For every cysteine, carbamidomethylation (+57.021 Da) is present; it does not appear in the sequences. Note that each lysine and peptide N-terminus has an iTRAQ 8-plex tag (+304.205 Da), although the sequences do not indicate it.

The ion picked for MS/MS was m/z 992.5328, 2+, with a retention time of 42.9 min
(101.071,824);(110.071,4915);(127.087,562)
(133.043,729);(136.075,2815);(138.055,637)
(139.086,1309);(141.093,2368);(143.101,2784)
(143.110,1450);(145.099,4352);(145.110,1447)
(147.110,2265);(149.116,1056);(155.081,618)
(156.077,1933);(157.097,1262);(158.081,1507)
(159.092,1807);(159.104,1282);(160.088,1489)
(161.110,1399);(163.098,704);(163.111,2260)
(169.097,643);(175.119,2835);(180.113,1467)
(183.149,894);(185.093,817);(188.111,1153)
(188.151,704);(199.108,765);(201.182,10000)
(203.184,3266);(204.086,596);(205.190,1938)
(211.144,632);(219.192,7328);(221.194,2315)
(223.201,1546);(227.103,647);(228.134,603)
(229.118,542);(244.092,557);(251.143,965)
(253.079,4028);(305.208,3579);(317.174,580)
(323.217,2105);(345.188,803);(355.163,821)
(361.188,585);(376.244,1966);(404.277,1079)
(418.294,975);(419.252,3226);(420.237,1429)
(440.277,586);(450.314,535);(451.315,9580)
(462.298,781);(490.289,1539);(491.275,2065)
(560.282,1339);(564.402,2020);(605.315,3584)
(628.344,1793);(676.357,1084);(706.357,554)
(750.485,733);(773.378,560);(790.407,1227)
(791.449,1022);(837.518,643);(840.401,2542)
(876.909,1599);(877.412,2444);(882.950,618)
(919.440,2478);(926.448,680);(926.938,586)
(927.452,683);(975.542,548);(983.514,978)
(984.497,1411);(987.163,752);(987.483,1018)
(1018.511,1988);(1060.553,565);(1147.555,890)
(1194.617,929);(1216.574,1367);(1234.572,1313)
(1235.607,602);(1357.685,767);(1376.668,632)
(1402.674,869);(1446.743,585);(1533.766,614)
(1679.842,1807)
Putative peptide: NADANEVESWIK
How sure: 99%
PTMs: only the fixed ones
Chemical formula: C73[13C]14H138N22[15N]2O28
Calculated mass: 1983.0523 Da
Explained intensity: 23%
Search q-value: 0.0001
Precursor neutral mass: 1983.051 Da
Termini: one end was not made by the enzyme
Residues the ladder does not order: none
Peaks accounted for: 451.315 is y1; 564.402 is y2; 750.485 is y3; 837.518 is y4; 419.252 is b1; 490.289 is b2; 605.315 is b3; 676.357 is b4; 790.407 is b5; 919.440 is b6; 1018.511 is b7; 1147.555 is b8; 1234.572 is b9; 1533.766 is b11; 773.378 is b5-NH3; 1216.574 is b9-H2O; 1402.674 is b10-H2O; 462.298 is a2; 983.514 is parent-H2O 2+; 159.092 is imm(W)

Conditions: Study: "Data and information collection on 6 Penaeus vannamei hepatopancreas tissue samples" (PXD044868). Taxonomy: Penaeus vannamei. The sample: material: hepatopancreas; treatment: white spot syndrome virus infection; time: 12 h post infection. Cleaved with trypsin. What were the spectra measured on? Q Exactive HF.